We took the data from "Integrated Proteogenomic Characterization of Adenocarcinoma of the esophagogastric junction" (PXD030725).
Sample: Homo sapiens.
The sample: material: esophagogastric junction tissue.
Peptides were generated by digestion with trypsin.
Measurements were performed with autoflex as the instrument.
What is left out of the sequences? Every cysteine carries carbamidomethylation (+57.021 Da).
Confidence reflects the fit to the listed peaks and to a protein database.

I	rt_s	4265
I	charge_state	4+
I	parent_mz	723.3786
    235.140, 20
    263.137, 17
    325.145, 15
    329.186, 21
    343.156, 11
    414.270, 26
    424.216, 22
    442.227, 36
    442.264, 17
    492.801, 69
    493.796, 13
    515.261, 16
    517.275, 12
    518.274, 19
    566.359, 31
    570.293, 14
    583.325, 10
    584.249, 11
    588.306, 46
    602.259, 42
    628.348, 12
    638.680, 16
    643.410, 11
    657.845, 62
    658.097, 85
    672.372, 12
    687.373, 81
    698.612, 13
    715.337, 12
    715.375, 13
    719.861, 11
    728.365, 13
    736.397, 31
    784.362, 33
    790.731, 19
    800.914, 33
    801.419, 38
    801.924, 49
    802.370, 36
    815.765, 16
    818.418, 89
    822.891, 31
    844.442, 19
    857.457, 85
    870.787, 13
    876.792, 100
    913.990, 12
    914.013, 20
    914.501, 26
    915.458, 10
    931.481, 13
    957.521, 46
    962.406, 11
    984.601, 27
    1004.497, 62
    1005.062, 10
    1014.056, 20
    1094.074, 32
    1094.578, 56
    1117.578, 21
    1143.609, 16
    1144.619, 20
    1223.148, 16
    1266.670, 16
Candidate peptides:
- VYPSGTVCLSILEEDKDWRPAITIK | 99%
Modifications: only the fixed ones; Calculated monoisotopic mass: 2889.4946 Da; Precursor mass error: -3.2 ppm; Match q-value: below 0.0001; From protein: SUMO-conjugating enzyme UBC9 (UBE2I, P63279); Termini: one end was not made by the enzyme
Assigned peaks: a2 235.140, b2 263.137, PSGTV internal 442.227, y8^2 492.801, PSGTVC internal 602.259, y16^3 638.680, y23^4 657.845, y23^4 iso1 658.097, y24^4 698.612, y12^2 736.397, y13^2 800.914, y13^2 iso1 801.419, y13^2 iso2 801.924, y22^3 844.442, y14^2 857.457, y23^3 876.792, y15^2 914.013, b24^3 915.458, y16^2 957.521, y8 984.601, y17-H2O^2 1005.062, y17^2 1014.056, y18^2 1094.074, y18^2 iso1 1094.578, y19^2 1143.609